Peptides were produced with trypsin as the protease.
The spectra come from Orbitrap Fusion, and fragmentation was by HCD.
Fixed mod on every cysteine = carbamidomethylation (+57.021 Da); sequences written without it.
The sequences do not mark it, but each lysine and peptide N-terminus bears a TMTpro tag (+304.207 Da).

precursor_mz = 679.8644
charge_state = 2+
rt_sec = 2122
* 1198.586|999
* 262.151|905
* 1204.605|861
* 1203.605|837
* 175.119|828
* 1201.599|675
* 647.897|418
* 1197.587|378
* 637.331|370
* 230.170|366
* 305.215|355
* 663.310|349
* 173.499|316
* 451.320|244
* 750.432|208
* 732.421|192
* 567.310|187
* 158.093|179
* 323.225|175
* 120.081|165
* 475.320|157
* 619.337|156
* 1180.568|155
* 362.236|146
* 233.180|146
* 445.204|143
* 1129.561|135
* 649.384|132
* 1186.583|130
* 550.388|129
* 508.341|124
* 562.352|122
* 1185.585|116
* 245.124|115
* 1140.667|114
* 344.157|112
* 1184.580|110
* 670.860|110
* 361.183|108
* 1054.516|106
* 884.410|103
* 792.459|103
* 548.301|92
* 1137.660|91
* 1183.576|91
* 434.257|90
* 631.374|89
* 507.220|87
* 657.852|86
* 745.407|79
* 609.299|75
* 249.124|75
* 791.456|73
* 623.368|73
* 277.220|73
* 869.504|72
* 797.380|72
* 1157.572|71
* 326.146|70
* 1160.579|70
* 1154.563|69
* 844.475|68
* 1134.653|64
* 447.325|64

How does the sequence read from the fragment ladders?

The precursor at m/z 679.8644, charge 2+, has a neutral mass of 1357.714 Da.

With water plus a proton (19.018) as the starting point, the y ladder from the C-terminus reads:
y1 175.119: +156.101 = R
y? 361.183: +186.064 = possibly W, or A + D, or E + G
y? 609.299: +248.116 = possibly F + T
y? 797.380: +188.081 = possibly G + M, or S + T
y? 884.410: +87.030 = S
How far from the last y ion to MH+? 474.31 = possibly A + V, or G + L/I, after taking off the terminal +304.21

We read the b series from the N-terminus, starting from a proton (1.007):
b1 362.236: +361.229 = G with the terminal +304.21
b2 475.320: +113.084 = L/I
b3 562.352: +87.032 = S
b4 649.384: +87.032 = S
b5 750.432: +101.048 = T

Partial sequence: GLSST<gap 248.116><gap 186.064>R. L = Leu or Ile.

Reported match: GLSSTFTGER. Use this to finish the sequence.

The gap of 248.116 is FT, calculated 248.116.
The gap of 186.064 is GE, calculated 186.064.
Total: 1357.716 Da calculated, 1357.714 Da from the precursor.

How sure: 0.99
Peak identities:
| m/z | ion |
|---|---|
| 175.119 | y1+ |
| 361.183 | y3+ |
| 609.299 | y5+ |
| 797.380 | y7+ |
| 884.410 | y8+ |
| 362.236 | b1+ |
| 475.320 | b2+ |
| 562.352 | b3+ |
| 649.384 | b4+ |
| 750.432 | b5+ |
| 158.093 | y1-NH3+ |
| 344.157 | y3-NH3+ |
| 445.204 | y4-NH3+ |
| 631.374 | b4-H2O+ |
| 732.421 | b5-H2O+ |
| 447.325 | a2+ |
| 670.860 | precursor-H2O++ |
| 120.081 | imm F |
| 305.215 | tag ion |